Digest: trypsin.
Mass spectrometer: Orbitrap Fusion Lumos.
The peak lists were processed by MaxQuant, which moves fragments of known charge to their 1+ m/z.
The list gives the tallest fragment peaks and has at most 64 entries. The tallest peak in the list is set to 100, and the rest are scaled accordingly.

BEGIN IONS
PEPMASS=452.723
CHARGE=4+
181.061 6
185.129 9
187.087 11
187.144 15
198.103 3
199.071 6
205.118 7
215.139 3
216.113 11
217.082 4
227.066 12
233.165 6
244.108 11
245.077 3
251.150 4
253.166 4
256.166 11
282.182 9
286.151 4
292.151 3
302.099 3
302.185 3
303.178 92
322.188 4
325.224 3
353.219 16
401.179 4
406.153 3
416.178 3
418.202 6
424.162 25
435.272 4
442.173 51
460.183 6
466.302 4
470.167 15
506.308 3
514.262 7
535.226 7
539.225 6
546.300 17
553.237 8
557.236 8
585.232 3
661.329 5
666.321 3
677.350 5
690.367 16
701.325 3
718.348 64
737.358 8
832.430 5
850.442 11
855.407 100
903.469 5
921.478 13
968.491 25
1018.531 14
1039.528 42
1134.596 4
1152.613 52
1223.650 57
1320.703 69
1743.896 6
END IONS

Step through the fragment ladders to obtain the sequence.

Precursor m/z = 452.723, charge = 4+, neutral mass = 1806.863 Da.

In the y series, reading runs from the C-terminus and begins at water plus a proton (19.018):
y2 303.178: +284.160 = a gap that may be Q + R (this step gives no order)
y3 418.202: +115.024 = D
y4 546.300: +128.098 = K
y5 661.329: +115.029 = D
y6 718.348: +57.019 = G
y7 855.407: +137.059 = H
y8 968.491: +113.084 = L/I
y9 1039.528: +71.037 = A
y10 1152.613: +113.085 = L/I
y11 1223.650: +71.037 = A
y12 1320.703: +97.053 = P
From the final y ion to the full peptide (MH+): 487.17 = unidentified residues

b series (read from the N-terminus; start 1.007, a proton):
b2 245.077: +244.070 = a gap that may be D + E, or M(+15.99) + P (this step gives no order)
b3 302.099: +57.022 = G
b5 585.232: +283.133 = a gap that may be P + W (this step gives no order)

Given the precursor mass, the b ion at 302.099 and the y ion at 1320.703 break bonds that are 186.08 apart: W

These steps get as far as [gap 244.070]GWPALALHGDKD[gap 284.160], leaving the gaps open. I and L are not distinguished.

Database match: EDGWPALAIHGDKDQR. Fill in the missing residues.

Gap 244.070 -> ED (244.070)
Gap 284.160 -> QR (284.160)
Its calculated mass is 1806.865 Da, and the precursor gives 1806.863.

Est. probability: 99%
Annotation:
y7	855.41
y2	303.18
y12	1320.70
y6	718.35
y11	1223.65
y10	1152.61
y9	1039.53
y8	968.49
y4	546.30
int(PALA)	353.22
b4-H2O	470.17
b2-H2O	227.07
int(GW-CO)	216.11
int(ALA)	256.17
int(GW)	244.11
int(PAL)	282.18
int(AL)	185.13
a5	557.24
y3	418.20
y5	661.33
y10-H2O	1134.60
int(PALAI)	466.30
y3-NH3	401.18
int(AIH)	322.19
a2	217.08
int(LAIH)	435.27
y2-NH3	286.15
int(IH)	251.15
b2	245.08
b5	585.23
y6-NH3	701.33
b3	302.10
int(GDKD)	416.18